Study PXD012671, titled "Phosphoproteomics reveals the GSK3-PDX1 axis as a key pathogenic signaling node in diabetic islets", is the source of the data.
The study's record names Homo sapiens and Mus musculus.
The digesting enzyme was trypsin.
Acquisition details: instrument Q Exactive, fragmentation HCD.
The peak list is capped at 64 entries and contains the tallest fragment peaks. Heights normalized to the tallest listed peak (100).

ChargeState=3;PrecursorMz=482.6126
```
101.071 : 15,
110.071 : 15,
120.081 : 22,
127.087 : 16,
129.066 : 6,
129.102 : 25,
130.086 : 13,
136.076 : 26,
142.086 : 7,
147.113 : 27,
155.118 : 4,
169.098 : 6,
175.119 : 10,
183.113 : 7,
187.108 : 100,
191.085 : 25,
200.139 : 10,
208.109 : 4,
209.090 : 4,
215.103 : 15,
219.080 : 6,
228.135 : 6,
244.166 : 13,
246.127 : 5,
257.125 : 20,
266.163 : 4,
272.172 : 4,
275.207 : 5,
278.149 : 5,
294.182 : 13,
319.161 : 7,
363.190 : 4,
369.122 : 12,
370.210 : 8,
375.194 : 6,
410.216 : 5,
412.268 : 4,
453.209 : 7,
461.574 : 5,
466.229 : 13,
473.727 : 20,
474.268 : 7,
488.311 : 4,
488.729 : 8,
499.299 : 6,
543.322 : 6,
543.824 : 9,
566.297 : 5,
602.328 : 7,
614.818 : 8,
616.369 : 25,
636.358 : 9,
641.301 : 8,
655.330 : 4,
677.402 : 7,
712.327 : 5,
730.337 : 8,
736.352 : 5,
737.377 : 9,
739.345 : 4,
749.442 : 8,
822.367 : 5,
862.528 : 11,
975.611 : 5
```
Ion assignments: a2 at 187.108; y1 at 147.113; y11 2+ at 616.369; y1-H2O at 129.102; internal-GAQ at 257.125; imm H at 110.071; imm Q at 101.071; b2 at 215.103; y1-NH3 at 130.086; y7 at 862.528; y5 at 636.358; y9-NH3 2+ at 543.824; internal-GAQI at 370.210; y6 at 749.442; b5-H2O at 453.209; b9 2+ at 474.268; internal-VGA at 228.135; y4 at 499.299; internal-GA at 129.066; y8 at 975.611; b6-H2O at 566.297; y2 at 275.207; y8 2+ at 488.311; y3 at 412.268; internal-HK at 266.163
Suggested sequence: DVGAQILLHSHKK
Confidence: 99%
Modifications: none; Theoretical neutral mass: 1444.8150 Da; Intensity explained: 51%; Backbone bonds with an ion: 9 of 12; Protein: Cytosolic non-specific dipeptidase (CNDP2, Q96KP4); Protein positions: 290-302; Taxon: Homo sapiens; Observed mass: 1444.816 Da; Order not shown by the fragments: D1-V2, G3-Q5